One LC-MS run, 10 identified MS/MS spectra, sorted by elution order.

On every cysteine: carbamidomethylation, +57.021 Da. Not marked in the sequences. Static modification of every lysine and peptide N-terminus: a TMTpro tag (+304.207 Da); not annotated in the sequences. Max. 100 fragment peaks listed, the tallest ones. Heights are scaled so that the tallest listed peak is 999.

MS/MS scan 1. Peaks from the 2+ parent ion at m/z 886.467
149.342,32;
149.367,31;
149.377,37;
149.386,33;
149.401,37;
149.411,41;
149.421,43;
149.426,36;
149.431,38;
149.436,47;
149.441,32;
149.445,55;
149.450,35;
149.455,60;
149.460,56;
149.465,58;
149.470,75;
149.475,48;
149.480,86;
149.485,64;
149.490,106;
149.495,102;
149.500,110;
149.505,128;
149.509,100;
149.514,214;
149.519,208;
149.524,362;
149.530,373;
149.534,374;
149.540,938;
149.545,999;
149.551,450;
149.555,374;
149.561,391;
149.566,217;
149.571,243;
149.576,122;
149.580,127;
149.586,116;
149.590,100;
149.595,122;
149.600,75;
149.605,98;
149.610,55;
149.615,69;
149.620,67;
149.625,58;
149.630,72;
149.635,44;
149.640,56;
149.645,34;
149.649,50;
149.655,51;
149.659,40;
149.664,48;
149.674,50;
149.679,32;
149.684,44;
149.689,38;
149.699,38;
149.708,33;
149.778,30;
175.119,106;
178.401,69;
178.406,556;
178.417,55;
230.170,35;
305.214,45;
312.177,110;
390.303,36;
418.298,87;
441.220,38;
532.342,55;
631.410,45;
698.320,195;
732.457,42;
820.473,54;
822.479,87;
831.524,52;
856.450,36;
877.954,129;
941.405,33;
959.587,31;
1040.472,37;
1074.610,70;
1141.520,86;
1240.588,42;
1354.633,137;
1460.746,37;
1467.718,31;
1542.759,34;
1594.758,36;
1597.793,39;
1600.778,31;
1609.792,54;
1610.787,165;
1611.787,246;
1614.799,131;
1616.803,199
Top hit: LNVTVQDQEEHR (probable, 90%)
Modified residues: only the fixed ones
Molecular formula: C68[13C]7H123N21[15N]2O26
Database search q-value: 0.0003
Source protein: Ethanolamine kinase 1 (ETNK1, Q9HBU6)
Peak labels:
698.320 y5
1354.633 y11
877.954 p-NH3(2+)
312.177 y2
175.119 y1
418.298 b1
1141.520 y9
1074.610 b7
532.342 b2
831.524 b5
305.214 tag ion
631.410 b3
1240.588 y10
732.457 b4
441.220 y3
1460.746 b10
1040.472 y8
390.303 a1
941.405 y7
959.587 b6

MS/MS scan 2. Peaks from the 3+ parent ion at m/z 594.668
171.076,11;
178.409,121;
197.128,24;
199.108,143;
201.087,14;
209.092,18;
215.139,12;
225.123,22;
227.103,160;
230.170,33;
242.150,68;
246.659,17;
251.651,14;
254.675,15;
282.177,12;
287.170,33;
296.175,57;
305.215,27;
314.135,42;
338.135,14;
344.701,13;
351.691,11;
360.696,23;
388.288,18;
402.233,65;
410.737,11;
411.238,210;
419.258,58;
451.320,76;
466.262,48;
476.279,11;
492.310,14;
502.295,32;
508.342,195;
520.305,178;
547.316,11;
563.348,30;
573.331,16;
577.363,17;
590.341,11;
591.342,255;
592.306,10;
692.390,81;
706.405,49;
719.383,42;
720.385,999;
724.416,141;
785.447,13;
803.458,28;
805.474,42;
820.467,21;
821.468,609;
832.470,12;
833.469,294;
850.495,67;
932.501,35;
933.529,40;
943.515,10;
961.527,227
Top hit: NTAELQPESGK (confident, 99%)
Modified residues: only the fixed ones
Molecular formula: C64[13C]14H130N16[15N]4O26
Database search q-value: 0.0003
Source protein: Protein phosphatase 1G (PPM1G, O15355)
Peak labels:
720.385 b4
821.468 y5
833.469 b5
591.342 b3
961.527 b6
411.238 y5(2+)
508.342 y2
520.305 b2
227.103 PE internal
199.108 PE-CO internal
724.416 y4
692.390 a4
451.320 y1
242.150 LQ internal
402.233 y5-H2O(2+)
419.258 b1
706.405 y4-H2O
466.262 y6-H2O(2+)
314.135 PES internal
805.474 a5
933.529 a6
932.501 y6-NH3
502.295 b2-H2O
563.348 a3
803.458 y5-H2O
305.215 tag ion
209.092 PE-H2O internal
577.363 y3-H2O
573.331 b3-H2O
254.675 y2(2+)
201.087 AE internal
492.310 a2
943.515 b6-H2O

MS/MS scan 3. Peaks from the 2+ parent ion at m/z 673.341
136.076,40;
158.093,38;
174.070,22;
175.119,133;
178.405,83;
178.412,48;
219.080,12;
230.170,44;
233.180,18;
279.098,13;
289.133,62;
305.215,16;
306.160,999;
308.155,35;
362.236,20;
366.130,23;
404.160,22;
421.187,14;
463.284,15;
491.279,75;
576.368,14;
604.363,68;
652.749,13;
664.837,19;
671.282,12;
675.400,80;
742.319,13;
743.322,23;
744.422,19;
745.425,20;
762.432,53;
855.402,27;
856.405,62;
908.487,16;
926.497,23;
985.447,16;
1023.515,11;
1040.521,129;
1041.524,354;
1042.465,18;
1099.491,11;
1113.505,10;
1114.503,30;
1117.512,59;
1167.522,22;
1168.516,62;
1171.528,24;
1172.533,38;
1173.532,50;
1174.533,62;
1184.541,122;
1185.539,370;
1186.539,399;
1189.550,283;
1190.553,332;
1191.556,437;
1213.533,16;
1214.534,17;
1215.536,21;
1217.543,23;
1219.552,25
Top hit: GELASYDMR (confident, 99%)
Modified residues: only the fixed ones
Molecular formula: C51[13C]7H93N13[15N]2O19S
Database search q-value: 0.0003
Source protein: Isocitrate dehydrogenase [NAD] subunit beta, mitochondrial (IDH3B, O43837)
Peak labels:
306.160 y2
175.119 y1
1040.521 b7
675.400 b4
491.279 b2
604.363 b3
289.133 y2-NH3
762.432 b5
136.076 imm Y
158.093 y1-NH3
855.402 y7
366.130 SYD internal
404.160 y3-NH3
362.236 b1
744.422 b5-H2O
305.215 tag ion
463.284 a2
421.187 y3
576.368 a3
742.319 y6
671.282 y5

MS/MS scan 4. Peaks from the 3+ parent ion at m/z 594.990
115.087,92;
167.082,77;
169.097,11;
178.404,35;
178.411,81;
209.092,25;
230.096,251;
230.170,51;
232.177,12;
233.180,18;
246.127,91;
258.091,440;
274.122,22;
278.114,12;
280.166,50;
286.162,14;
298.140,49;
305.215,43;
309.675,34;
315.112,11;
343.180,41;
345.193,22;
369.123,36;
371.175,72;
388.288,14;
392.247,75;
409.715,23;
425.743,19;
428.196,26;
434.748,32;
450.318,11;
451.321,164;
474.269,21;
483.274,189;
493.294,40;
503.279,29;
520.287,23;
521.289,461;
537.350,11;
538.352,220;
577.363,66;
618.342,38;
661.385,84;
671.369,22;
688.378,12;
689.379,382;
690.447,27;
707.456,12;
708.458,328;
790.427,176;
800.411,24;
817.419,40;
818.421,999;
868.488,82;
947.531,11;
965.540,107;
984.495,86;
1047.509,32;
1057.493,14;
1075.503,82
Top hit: SEPAEPCIGSK (confident, 99%)
Modified residues: only the fixed ones
Molecular formula: C64[13C]14H129N15[15N]4O25S
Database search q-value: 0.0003
Source protein: Nuclear receptor-binding factor 2 (NRBF2, Q96F24)
Peak labels:
818.421 b5
521.289 b2
258.091 PC internal
689.379 b4
708.458 y4
230.096 PC-CO internal
538.352 y2
483.274 y6(2+)
790.427 a5
451.321 y1
965.540 y6
246.127 CI-CO internal
661.385 a4
1075.503 b7
868.488 y5
392.247 b1
371.175 PCI internal
577.363 y3-H2O
298.140 EPA internal
305.215 tag ion
493.294 a2
618.342 b3
434.748 y5(2+)
1047.509 a7
503.279 b2-H2O
690.447 y4-H2O
428.196 PCIG internal
800.411 b5-H2O
274.122 CI internal
671.369 b4-H2O
474.269 y6-H2O(2+)
425.743 y5-H2O(2+)
1057.493 b7-H2O
947.531 y6-H2O
169.097 PA internal

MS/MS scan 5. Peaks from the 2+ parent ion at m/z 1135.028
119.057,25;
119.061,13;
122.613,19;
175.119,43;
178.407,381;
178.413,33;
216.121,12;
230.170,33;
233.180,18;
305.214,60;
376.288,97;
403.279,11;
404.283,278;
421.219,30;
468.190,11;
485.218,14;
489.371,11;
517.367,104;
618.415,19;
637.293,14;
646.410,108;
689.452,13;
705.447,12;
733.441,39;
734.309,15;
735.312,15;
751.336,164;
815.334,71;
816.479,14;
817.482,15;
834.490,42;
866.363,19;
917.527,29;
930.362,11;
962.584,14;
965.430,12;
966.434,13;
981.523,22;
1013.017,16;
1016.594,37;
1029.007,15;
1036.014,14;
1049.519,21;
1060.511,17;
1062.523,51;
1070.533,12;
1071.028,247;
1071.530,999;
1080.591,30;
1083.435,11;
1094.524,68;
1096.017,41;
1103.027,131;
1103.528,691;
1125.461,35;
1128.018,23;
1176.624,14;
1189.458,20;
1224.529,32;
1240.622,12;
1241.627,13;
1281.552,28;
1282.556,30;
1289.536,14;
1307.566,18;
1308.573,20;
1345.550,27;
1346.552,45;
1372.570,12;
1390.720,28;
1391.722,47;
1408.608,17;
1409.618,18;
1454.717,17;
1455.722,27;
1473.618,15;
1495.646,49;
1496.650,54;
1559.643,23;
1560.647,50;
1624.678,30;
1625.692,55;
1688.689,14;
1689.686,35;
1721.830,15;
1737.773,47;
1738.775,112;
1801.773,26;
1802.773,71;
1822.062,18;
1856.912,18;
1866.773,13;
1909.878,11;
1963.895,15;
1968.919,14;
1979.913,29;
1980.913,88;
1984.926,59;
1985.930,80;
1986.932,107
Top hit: VLESTM(ox)VCVDNSEYM(ox)R (confident, 99%)
Modified residues: oxidation on M6 and oxidation on M15
Molecular formula: C87[13C]7H154N22[15N]2O34S3
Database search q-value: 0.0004
Source protein: 26S proteasome non-ATPase regulatory subunit 4 (PSMD4, P55036)
Peak labels:
404.283 b1
751.336 y6-CH4SO
1103.027 p-CH4SO(2+)
646.410 b3
517.367 b2
376.288 a1
815.334 y6
305.214 tag ion
175.119 y1
834.490 b5
733.441 b4
1016.594 b7-CH4SO
1125.461 y9-CH4SO
1224.529 y10-CH4SO
421.219 y3-CH4SO
1080.591 b7
917.527 b6-CH4SO
1390.720 b10-CH4SO
1455.722 b10 M+1
1801.773 y15-CH4SO
1559.643 y13-CH4SO
981.523 b6
1189.458 y9
866.363 y7-CH4SO
618.415 a3
1454.717 b10
637.293 y5-CH4SO
1688.689 y14-CH4SO
816.479 b5-H2O
485.218 y3
1176.624 b8-CH4SO
966.434 y8-CH4SO M+1
1241.627 b8 M+1
1240.622 b8
965.430 y8-CH4SO
705.447 a4
489.371 a2
468.190 y3-NH3
930.362 y7

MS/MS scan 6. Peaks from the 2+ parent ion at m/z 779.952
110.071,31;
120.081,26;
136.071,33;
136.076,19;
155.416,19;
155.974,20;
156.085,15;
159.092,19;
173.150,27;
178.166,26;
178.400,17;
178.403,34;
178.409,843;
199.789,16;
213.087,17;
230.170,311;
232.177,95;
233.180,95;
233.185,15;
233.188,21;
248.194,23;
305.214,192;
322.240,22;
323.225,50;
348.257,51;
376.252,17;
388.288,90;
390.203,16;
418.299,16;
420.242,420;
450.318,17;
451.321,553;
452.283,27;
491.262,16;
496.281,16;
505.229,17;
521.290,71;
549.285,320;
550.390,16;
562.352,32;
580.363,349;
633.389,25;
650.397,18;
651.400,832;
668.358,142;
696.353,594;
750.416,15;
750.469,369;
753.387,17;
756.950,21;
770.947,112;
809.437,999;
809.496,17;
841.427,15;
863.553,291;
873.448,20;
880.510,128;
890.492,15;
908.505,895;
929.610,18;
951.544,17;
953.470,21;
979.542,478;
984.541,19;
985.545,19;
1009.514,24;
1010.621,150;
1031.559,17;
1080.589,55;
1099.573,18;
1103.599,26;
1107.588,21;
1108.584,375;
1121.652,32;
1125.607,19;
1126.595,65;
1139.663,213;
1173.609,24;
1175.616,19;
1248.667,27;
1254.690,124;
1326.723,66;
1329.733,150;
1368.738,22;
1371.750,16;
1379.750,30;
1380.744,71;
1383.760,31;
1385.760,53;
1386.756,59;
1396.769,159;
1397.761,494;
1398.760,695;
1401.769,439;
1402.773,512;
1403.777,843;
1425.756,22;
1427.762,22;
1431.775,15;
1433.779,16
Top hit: DEFLVAEK (confident, 99%)
Modified residues: only the fixed ones
Molecular formula: C59[13C]14H117N11[15N]4O21
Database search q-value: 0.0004
Source protein: Gamma-tubulin complex component 3 (TUBGCP3, Q96CW5)
Peak labels:
809.437 b4
908.505 b5
651.400 y3
696.353 b3
451.321 y1
979.542 b6
420.242 b1
1108.584 b7
750.469 y4
580.363 y2
549.285 b2
863.553 y5
1139.663 y7
305.214 tag ion
1010.621 y6
668.358 a3
880.510 a5
770.947 p-H2O(2+)
521.290 a2
1080.589 a7
562.352 y2-H2O
1121.652 y7-H2O
120.081 imm F
633.389 y3-H2O
951.544 a6
390.203 EFL internal
890.492 b5-H2O

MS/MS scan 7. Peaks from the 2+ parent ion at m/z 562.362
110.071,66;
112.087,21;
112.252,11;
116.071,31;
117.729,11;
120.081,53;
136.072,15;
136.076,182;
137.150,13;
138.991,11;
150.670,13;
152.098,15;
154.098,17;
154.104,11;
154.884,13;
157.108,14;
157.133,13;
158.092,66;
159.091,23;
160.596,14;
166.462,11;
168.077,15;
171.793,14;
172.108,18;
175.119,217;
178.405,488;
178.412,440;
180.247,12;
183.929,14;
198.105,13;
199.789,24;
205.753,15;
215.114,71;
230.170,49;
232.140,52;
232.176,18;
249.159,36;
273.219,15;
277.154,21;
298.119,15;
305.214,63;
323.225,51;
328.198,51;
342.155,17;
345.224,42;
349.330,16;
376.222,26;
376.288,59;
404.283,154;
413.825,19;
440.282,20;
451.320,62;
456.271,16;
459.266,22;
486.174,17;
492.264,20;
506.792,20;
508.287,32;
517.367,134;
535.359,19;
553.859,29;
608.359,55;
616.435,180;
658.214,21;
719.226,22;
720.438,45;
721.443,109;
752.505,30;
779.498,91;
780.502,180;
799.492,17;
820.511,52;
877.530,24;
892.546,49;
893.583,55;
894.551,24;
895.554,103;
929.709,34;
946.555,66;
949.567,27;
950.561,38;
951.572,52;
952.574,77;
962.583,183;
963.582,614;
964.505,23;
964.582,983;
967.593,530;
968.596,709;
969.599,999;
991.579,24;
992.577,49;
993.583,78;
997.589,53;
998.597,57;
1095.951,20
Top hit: VIVYLGR (confident, 98%)
Modified residues: only the fixed ones
Molecular formula: C47[13C]7H91N11[15N]2O12
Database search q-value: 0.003
Source protein: Protein furry homolog-like (FRYL, O94915)
Peak labels:
175.119 y1
136.076 imm Y
616.435 b3
404.283 b1
517.367 b2
779.498 b4
215.114 y2-NH3
158.092 y1-NH3
305.214 tag ion
376.288 a1
232.140 y2
328.198 y3-NH3
720.438 y6
345.224 y3
508.287 y4
112.087 imm R-NH3
157.108 y1-H2O

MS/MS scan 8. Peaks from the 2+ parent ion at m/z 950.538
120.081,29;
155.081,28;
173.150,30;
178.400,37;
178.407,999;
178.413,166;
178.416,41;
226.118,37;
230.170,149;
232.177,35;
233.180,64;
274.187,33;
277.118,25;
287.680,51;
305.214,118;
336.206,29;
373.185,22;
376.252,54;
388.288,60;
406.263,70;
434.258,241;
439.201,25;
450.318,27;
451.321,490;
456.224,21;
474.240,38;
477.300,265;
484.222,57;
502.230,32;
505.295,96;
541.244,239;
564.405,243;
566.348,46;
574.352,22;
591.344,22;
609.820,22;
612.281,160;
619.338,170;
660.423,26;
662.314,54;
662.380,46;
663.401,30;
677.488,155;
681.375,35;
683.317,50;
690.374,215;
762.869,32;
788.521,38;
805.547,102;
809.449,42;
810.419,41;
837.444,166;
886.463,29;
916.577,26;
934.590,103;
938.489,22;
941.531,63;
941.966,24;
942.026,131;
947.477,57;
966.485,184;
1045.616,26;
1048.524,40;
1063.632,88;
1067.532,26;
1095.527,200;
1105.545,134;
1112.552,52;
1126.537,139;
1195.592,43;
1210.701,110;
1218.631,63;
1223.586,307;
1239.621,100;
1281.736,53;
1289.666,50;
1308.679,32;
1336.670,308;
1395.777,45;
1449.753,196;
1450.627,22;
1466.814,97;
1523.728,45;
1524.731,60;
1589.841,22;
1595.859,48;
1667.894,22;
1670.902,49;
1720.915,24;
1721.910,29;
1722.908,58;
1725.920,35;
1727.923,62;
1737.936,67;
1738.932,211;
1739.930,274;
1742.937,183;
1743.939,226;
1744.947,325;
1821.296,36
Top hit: EANAFEEQLLK (confident, 99%)
Modified residues: only the fixed ones
Molecular formula: C73[13C]14H140N16[15N]4O26
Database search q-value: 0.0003
Source protein: Mitotic checkpoint serine/threonine-protein kinase BUB1 (BUB1, O43683)
Peak labels:
451.321 y1
1336.670 b9
1223.586 b8
477.300 a2
564.405 y2
434.258 b1
690.374 b4
1095.527 b7
1449.753 b10
966.485 b6
619.338 b3
837.444 b5
677.488 y3
942.026 p-NH3(2+)
305.214 tag ion
1210.701 y7
934.590 y5
805.547 y4
1466.814 y10
505.295 b2
1063.632 y6
406.263 a1
941.531 p-H2O(2+)
1281.736 y8
662.380 a4
1395.777 y9
1195.592 a8
809.449 a5
788.521 y4-NH3
1308.679 a9
120.081 imm F
916.577 y5-H2O
1067.532 a7
1045.616 y6-H2O
277.118 FE internal
591.344 a3
938.489 a6

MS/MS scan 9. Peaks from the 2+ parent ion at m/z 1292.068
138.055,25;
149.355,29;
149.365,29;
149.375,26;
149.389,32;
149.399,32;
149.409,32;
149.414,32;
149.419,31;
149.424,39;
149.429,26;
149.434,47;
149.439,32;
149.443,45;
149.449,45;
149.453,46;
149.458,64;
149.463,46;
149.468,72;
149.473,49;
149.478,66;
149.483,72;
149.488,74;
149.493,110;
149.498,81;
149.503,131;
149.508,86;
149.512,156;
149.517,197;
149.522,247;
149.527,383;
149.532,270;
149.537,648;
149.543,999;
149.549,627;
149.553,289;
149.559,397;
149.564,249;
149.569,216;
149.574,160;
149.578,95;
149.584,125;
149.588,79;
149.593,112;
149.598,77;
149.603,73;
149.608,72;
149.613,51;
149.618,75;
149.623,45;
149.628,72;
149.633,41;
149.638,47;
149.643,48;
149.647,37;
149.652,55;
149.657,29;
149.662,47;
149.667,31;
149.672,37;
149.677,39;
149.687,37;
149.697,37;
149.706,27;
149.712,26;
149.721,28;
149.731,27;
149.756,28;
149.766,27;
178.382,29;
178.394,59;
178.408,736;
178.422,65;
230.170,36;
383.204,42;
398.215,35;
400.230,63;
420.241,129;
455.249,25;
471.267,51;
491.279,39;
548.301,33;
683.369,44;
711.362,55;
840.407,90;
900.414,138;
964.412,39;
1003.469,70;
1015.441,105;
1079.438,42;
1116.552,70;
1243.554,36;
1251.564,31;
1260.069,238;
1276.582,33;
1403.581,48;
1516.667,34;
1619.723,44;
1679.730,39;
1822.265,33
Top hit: DAGYEYLCIDDCWM(ox)APQR (probable, 90%)
Modified residues: oxidation on M14
Molecular formula: C105[13C]7H164N26[15N]2O36S3
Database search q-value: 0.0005
Source protein: Alpha-galactosidase A (GLA, P06280)
Peak labels:
1260.069 p-CH4SO(2+)
900.414 y7-CH4SO
420.241 b1
1015.441 y8-CH4SO
840.407 b5
1003.469 b6
1116.552 b7
400.230 y3
711.362 b4
471.267 y4
1403.581 y11-CH4SO
683.369 a4
1619.723 b11
1079.438 y8
383.204 y3-NH3
964.412 y7
491.279 b2
1679.730 y13-CH4SO
1243.554 y10-CH4SO
1516.667 y12-CH4SO
548.301 b3
1276.582 b8

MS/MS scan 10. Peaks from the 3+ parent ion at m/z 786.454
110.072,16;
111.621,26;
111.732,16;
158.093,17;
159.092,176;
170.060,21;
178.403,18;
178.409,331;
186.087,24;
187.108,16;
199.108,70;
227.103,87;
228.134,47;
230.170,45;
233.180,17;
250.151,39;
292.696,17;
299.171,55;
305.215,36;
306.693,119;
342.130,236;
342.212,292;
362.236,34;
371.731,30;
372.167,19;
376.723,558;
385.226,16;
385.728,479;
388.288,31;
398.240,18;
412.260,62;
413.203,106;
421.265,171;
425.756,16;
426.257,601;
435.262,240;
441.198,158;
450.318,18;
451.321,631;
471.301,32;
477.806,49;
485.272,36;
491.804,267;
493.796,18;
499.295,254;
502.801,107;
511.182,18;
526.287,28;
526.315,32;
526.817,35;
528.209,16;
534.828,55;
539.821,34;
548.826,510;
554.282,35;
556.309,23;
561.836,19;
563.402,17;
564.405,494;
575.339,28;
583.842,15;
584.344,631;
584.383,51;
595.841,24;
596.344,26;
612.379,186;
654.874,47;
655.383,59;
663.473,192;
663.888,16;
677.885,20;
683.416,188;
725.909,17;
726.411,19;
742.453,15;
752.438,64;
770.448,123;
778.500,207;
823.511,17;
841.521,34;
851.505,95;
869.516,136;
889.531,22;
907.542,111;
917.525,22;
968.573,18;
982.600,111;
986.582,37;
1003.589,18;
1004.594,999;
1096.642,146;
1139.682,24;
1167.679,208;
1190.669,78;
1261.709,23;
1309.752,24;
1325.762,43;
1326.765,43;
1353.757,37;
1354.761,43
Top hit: GHIASVLNAWPEDVIK (confident, 99%)
Modified residues: only the fixed ones
Molecular formula: C96[13C]14H175N23[15N]4O29
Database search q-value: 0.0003
Source protein: NADP-dependent malic enzyme (ME1, P48163)
Peak labels:
1004.594 y6
451.321 y1
584.344 b9(2+)
426.257 b6-H2O(2+)
376.723 b5-H2O(2+)
548.826 b8(2+)
564.405 y2
385.728 b5(2+)
342.212 b4(2+)
491.804 b7(2+)
499.295 b2
435.262 b6(2+)
342.130 PED internal
1167.679 b9
778.500 y4
663.473 y3
683.416 b4
612.379 b3
159.092 imm W
441.198 PEDV internal
1096.642 b8
869.516 b6
770.448 b5
306.693 b3(2+)
907.542 y5
982.600 b7
502.801 y6(2+)
851.505 b6-H2O
227.103 PE internal
1190.669 y7
199.108 PE-CO internal
752.438 b5-H2O
299.171 LNA internal
584.383 a3
228.134 LN internal
1326.765 a10 M+1
1354.761 b10 M+1
1325.762 a10
250.151 b2(2+)
1353.757 b10
986.582 y6-H2O
305.215 tag ion
554.282 PEDVI internal
841.521 a6
362.236 b1
539.821 b8-H2O(2+)
471.301 a2
575.339 b9-H2O(2+)
596.344 y7(2+) M+1
595.841 y7(2+)
1139.682 a9
186.087 NA internal
1261.709 y8
889.531 y5-H2O
372.167 NAW internal
726.411 b11(2+) M+1
493.796 y6-H2O(2+)
398.240 VLNA internal
158.093 NA-CO internal
725.909 b11(2+)
110.072 imm H
528.209 WPED internal
187.108 SV internal
742.453 a5

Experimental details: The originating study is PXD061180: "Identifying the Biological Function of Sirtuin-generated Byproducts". Sample from Homo sapiens. Sample conditions: strain: HCT116; material: cell lysate; extract: soluble fraction after 48-58 °C heat gradient; multiplexed treatments: water control, O-acetyl-ADP-ribose, ADP-ribose, nicotinamide, NAD, AMP (1 mM each). Protease used: trypsin. The mass spectrometer used was Orbitrap Fusion Lumos, with HCD as the fragmentation method.